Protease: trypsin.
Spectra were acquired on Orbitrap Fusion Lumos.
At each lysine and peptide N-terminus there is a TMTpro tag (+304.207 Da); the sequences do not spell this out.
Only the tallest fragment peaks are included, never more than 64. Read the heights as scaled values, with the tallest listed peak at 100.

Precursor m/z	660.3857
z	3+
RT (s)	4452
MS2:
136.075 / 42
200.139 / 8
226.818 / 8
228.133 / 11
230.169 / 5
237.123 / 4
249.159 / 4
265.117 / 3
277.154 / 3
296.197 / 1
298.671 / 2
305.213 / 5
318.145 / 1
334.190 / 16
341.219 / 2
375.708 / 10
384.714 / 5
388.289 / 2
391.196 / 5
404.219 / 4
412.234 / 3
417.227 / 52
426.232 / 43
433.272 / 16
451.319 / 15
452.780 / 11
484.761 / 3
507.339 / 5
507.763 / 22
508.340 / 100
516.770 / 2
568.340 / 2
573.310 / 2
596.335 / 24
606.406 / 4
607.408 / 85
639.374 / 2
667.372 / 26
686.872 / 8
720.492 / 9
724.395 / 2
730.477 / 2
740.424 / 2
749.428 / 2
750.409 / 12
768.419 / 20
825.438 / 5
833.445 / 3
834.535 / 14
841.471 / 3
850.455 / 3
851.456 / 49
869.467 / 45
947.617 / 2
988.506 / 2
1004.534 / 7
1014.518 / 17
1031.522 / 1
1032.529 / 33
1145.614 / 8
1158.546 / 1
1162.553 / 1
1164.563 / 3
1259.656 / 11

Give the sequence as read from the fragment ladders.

Precursor m/z 660.3857 at 3+ works out to 1978.135 Da neutral mass.

We read the y series from the C-terminus, starting from water plus a proton (19.018):
y1 451.319: +432.301 = K(+304.21)
y2 508.340: +57.021 = G
y3 607.408: +99.068 = V
y4 720.492: +113.084 = L/I
y5 834.535: +114.043 = N
y6 947.617: +113.082 = L/I
From the last y ion to the whole peptide (MH+): 1031.53 = a gap (residues unknown)

b series, N-terminal residue first, counted from a proton (1.007):
b1 433.272: +432.265 = Q with the terminal +304.21
b2 596.335: +163.063 = Y
b3 667.372: +71.037 = A
b4 768.419: +101.047 = T
b5 869.467: +101.048 = T
b6 1032.529: +163.062 = Y
b7 1145.614: +113.085 = L/I
b8 1259.656: +114.042 = N

This spectrum was matched to QYATTYINIVGK, which has a computed mass of 1978.138 Da. Caveat: nothing in these steps tells L from I.

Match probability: 0.99
Peak identities:
- y1, 451.319
- y2, 508.340
- y3, 607.408
- y4, 720.492
- y5, 834.535
- y6, 947.617
- b1, 433.272
- b2, 596.335
- b3, 667.372
- b4, 768.419
- b5, 869.467
- b6, 1032.529
- b7, 1145.614
- b8, 1259.656
- b4-H2O, 750.409
- b5-H2O, 851.456
- b6-H2O, 1014.518
- a2, 568.340
- a3, 639.374
- a4, 740.424
- a5, 841.471
- a6, 1004.534
- int. IN-CO, 200.139
- int. IN, 228.133
- int. TY-CO, 237.123
- int. YI-CO, 249.159
- int. TY, 265.117
- int. YI, 277.154
- int. INI, 341.219
- int. YIN, 391.196
- imm. Y, 136.075
- whole tag, 305.213